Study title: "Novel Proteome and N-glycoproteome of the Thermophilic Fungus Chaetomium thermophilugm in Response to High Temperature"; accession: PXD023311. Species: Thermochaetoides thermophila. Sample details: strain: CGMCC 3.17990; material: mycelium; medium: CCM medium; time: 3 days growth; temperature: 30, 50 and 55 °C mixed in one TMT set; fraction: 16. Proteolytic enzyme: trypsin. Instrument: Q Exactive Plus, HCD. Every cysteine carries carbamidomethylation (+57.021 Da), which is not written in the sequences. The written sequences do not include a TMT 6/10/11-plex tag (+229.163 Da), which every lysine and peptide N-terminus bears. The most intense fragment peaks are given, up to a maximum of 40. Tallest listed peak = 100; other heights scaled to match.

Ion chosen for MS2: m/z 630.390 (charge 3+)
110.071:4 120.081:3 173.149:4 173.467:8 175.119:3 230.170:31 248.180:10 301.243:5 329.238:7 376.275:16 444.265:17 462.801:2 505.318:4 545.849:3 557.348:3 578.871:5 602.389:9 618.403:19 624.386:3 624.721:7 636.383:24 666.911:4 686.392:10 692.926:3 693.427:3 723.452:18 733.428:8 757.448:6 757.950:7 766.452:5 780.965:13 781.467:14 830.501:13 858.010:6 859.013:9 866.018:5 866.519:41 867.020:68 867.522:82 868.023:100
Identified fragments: 376.275 -> y1 | 505.318 -> y2 | 618.403 -> y3 | 733.428 -> y4 | 545.849 -> y5++ | 602.389 -> y6++ | 666.911 -> y7++ | 723.452 -> y8++ | 780.965 -> y9++ | 329.238 -> b1 | 444.265 -> b2 | 557.348 -> b3 | 686.392 -> b4 | 578.871 -> b6++ | 636.383 -> b7++ | 692.926 -> b8++ | 757.448 -> b9++ | 781.467 -> b5-H2O | 301.243 -> a1 | 624.386 -> prec-H2O+++ | 230.170 -> whole tag | 624.721 -> prec-H2O+++ M+1 | 693.427 -> b8++ M+1 | 757.950 -> b9++ M+1
Likeliest peptide: VDLELKDLEK, firm, 99%
Chemical formula: C77[13C]12H152N15[15N]3O25; Cleavages seen: 9 of 9; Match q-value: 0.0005; Measured neutral mass: 1888.148 Da; Residues the ladder does not order: none